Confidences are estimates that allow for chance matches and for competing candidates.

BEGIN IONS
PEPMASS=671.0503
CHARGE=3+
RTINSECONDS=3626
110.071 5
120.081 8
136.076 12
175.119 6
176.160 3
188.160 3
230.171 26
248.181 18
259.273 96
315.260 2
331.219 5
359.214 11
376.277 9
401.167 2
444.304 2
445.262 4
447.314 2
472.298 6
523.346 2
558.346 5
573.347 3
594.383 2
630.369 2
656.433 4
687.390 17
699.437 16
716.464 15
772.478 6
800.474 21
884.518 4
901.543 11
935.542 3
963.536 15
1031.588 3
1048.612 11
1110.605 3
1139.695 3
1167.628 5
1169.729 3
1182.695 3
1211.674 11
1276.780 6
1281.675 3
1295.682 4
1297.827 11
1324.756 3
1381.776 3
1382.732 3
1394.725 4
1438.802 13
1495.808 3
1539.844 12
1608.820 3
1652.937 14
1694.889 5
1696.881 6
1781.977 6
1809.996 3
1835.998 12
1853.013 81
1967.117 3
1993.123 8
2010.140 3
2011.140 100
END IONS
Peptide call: (tmt)-ELTGGLYFGQPSK(tmt)R 0.99
Elemental formula: C86[13C]8H149N21[15N]2O25; Theoretical neutral mass: 2010.1304 Da; Matched intensity: 53%; Bonds covered: 11 of 13; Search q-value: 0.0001; Protein: 3-isopropylmalate dehydrogenase (leuB, P05645); Position in protein: 135-148; Neutral mass: 2010.129 Da; Residues the ladder does not order: P11-K13
Peak assignments:
  120.08 immonium F
  136.08 immonium Y
  175.12 y1
  230.17 tag ion
  331.22 a1
  359.21 b1
  444.30 a2
  472.30 b2
  573.35 b3
  630.37 b4
  687.39 b5
  699.44 y4-17
  716.46 y4
  772.48 a6
  800.47 b6
  884.52 y6-17
  901.54 y6
  935.54 a7
  963.54 b7
  1031.59 y7-17
  1048.61 y7
  1110.61 b8
  1167.63 b9
  1211.67 y8
  1295.68 b10
  1324.76 y9
  1381.78 y10
  1438.80 y11
  1539.84 y12
  1652.94 y13
  2011.14 parent

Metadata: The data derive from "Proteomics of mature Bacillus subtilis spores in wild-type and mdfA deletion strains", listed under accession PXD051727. The sample was obtained from Bacillus subtilis PY79. Recorded for this sample: strain: PY79; material: mature spores; extract: high pH reversed-phase peptide fraction; fraction: 6. Digestion of the proteins employed trypsin. Acquisition was done on Orbitrap Fusion.